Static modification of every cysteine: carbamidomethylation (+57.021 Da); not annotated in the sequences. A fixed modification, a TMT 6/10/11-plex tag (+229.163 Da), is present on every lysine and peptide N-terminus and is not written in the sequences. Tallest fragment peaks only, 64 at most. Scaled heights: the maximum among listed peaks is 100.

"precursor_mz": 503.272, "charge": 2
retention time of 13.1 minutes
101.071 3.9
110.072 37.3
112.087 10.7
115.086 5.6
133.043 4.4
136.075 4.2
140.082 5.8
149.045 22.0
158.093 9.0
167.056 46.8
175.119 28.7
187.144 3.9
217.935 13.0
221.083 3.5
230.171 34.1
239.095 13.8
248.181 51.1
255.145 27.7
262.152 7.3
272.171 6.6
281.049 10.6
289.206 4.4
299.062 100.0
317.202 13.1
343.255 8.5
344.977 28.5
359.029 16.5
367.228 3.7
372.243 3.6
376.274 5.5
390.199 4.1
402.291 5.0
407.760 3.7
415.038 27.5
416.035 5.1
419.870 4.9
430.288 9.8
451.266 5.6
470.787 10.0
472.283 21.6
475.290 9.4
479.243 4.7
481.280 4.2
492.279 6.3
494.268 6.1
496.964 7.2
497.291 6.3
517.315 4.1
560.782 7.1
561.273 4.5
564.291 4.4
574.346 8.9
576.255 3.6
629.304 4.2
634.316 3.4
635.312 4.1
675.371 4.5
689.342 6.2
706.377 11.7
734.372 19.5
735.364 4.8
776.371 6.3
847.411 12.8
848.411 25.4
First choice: SLSGCPR
ID confidence: 99%
Other candidates: n/a
Modifications: only the fixed ones; Molecular formula: C38[13C]4H73N12[15N]O13S; Monoisotopic mass: 1004.5276 Da; Matched intensity: 26%; Bond coverage: 6 of 6; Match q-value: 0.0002; Order taken from the database: none
Interpreted peaks: 230.171: intact tag, 175.119: y1, 255.145: y2-NH3, 734.372: b5, 317.202: b1, 706.377: a5, 112.087: imm. R-NH3, 430.288: b2, 158.093: y1-NH3, 574.346: b4, 272.171: y2, 689.342: y6, 494.268: p-H2O(2+), 402.291: a2, 289.206: a1, 133.043: imm. C(cam), 517.315: b3, 576.255: y5

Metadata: Derived from Rattus norvegicus. Experimental condition: material: adenohypophysis; multiplexed conditions: negative control and GnRH (gonadorelin) treated. Protease for the digest: trypsin. Instrument and fragmentation method: Q Exactive HF, HCD.